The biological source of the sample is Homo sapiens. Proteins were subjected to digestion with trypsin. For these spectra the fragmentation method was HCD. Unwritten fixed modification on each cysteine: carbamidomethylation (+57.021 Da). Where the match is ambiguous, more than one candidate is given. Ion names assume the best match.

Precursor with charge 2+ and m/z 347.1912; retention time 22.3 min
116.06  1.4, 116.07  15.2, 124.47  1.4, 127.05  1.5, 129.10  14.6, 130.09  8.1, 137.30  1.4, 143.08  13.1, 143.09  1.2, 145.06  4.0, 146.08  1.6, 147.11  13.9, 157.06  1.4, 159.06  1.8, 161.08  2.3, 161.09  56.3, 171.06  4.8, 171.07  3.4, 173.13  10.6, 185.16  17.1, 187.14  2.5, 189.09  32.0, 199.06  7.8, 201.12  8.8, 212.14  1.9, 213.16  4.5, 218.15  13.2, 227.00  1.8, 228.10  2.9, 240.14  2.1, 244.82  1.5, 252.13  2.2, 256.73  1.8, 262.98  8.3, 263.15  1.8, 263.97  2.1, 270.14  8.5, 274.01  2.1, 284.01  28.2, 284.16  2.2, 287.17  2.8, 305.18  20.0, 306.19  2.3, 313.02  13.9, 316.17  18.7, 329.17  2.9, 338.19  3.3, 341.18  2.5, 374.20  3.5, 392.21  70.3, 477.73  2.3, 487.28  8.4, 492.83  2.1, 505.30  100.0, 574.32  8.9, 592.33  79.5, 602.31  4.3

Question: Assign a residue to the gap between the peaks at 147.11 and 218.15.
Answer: Observed difference: 71.04. Matching residue: alanine (A). Residue mass: 71.04.

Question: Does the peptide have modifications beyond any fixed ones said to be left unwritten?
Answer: Negative.

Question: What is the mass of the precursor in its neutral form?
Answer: The value is 692.368 Da, the product of (m/z − 1.00728) and 2.

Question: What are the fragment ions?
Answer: 147.11 y1 +K, 218.15 y2 +A, 305.18 y3 +S, 392.21 y4 +S, 505.30 y5 +L, 592.33 y6 +S, 189.09 b2 +TS, 129.10 y1-H2O, 130.09 y1-NH3, 201.12 y2-NH3, 287.17 y3-H2O, 374.20 y4-H2O, 487.28 y5-H2O, 574.32 y6-H2O, 171.07 b2-H2O, 284.16 b3-H2O, 161.09 a2, 338.19 precursor-H2O²⁺

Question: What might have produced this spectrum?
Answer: {"TSLSSAK": "99%"}

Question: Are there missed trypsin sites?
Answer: No, none.

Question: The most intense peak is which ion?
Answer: m/z 505.30 is labelled y5, which refers to the last 5 residues (LSSAK), charge 1+.

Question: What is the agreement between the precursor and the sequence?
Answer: The deviation from the calculated m/z of 347.1925 is -3.8 ppm.

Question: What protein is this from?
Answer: MORC family CW-type zinc finger protein 1 (MORC1, Q86VD1), residues 316 to 322; number of other genes with the same peptide: 1.